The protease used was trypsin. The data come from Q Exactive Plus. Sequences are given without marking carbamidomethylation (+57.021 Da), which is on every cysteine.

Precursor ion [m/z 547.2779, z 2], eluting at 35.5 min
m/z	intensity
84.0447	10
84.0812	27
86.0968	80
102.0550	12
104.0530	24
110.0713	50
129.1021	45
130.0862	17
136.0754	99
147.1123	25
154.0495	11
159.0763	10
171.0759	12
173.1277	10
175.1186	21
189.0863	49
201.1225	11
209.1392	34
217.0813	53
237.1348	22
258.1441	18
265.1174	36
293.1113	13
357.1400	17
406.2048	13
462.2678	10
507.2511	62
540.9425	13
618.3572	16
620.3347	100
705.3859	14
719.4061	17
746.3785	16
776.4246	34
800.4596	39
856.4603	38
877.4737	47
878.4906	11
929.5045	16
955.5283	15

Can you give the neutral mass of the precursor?
M = (m/z − 1.00728) × 2 = 1092.541 Da.

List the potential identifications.
SETGVITSSGR
Est. probability: 99%

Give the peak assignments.
84.0447,immonium E-18
86.0968,immonium L/I
102.0550,immonium E
159.0763,internal TG
175.1186,y1
189.0863,a2
217.0813,b2
258.1441,internal TGV
357.1400,b4-18
406.2048,y4
507.2511,y5
620.3347,y6
719.4061,y7
776.4246,y8
877.4737,y9

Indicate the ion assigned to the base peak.
The signal at m/z 620.3347 corresponds to y6, namely the last 6 residues (ITSSGR), charge 1+.